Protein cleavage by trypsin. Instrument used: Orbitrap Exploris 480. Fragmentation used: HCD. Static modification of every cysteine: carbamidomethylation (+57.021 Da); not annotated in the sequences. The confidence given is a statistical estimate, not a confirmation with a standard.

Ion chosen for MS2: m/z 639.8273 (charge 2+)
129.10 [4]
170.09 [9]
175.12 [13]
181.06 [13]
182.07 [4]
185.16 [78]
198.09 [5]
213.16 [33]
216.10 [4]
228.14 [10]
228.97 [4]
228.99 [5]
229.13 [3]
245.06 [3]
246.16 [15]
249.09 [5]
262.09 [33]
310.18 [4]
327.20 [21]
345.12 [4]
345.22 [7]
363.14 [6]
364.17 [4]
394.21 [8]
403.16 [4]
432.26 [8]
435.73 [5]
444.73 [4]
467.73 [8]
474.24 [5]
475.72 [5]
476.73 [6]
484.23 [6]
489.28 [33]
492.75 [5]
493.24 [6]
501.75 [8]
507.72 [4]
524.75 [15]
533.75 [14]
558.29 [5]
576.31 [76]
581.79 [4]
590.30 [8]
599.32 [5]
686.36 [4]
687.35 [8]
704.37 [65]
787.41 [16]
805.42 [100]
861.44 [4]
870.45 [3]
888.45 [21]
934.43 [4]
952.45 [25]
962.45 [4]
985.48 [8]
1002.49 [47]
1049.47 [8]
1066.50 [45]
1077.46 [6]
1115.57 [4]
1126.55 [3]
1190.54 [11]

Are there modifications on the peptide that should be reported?
Yes, as follows: oxidation on M4.

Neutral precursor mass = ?
Using (m/z − 1.00728) × 2, the mass is 1277.640 Da.

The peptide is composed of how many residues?
The peptide is 12 residues long.

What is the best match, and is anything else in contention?
VLNM(ox)TQSGSVAR
Confidence: very high
Not ruled out: none found

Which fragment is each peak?
  175.12 y1 +R
  246.16 y2 +A
  345.22 y3 +V
  432.26 y4 +S
  489.28 y5 +G
  576.31 y6 +S
  704.37 y7 +Q
  805.42 y8 +T
  952.45 y9 +M(ox)
  476.73 y9 2+
  1066.50 y10 +N
  533.75 y10 2+
  590.30 y11 2+ +L
  213.16 b2 +VL
  327.20 b3 +N
  474.24 b4 +M(ox)
  934.43 b9
  229.13 y2-NH3
  686.36 y7-H2O
  687.35 y7-NH3
  787.41 y8-H2O
  394.21 y8-H2O 2+
  888.45 y9-CH4SO
  444.73 y9-CH4SO 2+
  467.73 y9-H2O 2+
  1002.49 y10-CH4SO
  1049.47 y10-NH3
  501.75 y10-CH4SO 2+
  524.75 y10-H2O 2+
  558.29 y11-CH4SO 2+
  310.18 b3-NH3
  185.16 a2
  198.09 int QS-H2O
  216.10 int QS
  228.14 int LN
  249.09 int M(ox)T
  262.09 int NM(ox)
  345.12 int NM(ox)T-H2O
  363.14 int NM(ox)T

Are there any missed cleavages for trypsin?
None were missed.